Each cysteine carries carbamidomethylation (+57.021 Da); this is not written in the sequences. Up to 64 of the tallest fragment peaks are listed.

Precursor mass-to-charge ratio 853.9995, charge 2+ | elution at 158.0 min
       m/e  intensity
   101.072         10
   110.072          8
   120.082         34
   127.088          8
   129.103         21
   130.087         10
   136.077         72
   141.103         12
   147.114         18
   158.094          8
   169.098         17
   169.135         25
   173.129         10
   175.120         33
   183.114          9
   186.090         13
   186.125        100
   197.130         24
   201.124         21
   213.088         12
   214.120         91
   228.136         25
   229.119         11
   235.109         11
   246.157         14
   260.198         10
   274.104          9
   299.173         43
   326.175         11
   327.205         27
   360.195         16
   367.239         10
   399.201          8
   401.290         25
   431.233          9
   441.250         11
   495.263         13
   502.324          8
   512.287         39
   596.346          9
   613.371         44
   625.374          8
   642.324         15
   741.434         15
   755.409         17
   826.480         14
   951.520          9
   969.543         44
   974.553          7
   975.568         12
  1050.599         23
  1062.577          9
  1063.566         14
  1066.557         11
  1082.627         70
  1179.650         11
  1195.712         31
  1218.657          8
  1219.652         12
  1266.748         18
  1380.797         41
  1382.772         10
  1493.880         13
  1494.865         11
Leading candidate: NVINAIIDLQPDLIR (confident)
Chemical formula: C76H131N21O23
Mass error: +6.9 ppm
Explained intensity: 59%
Bonds covered: 10 of 14
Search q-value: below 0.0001
Taxon: Candida albicans
Precursor neutral mass: 1705.984 Da
Annotated peaks:
101.072  immonium Q
158.094  y1-NH3
175.120  y1
186.090  int. NA
186.125  a2
201.124  int. ID-CO
213.088  int. PD
214.120  b2
228.136  int. IN
229.119  int. ID
299.173  int. INA
326.175  int. PDL
327.205  b3
401.290  y3
441.250  b4
495.263  b5-NH3
512.287  b5
596.346  y5-NH3
613.371  y5
625.374  b6
741.434  y6
969.543  y8
1082.627  y9
1195.712  y10
1266.748  y11
1380.797  y12
1493.880  y13

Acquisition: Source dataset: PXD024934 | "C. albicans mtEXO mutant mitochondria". Organism of origin: Candida albicans. Isolated mitochondria; filter-aided sample preparation with trypsin digestion on 30 kDa spin filters; LC-MS/MS on an LTQ Orbitrap Elite. The sample: material: isolated mitochondria; extract: FASP trypsin digest. The proteins had been digested by trypsin. Precursors were fragmented using HCD; instrument: LTQ Orbitrap Elite.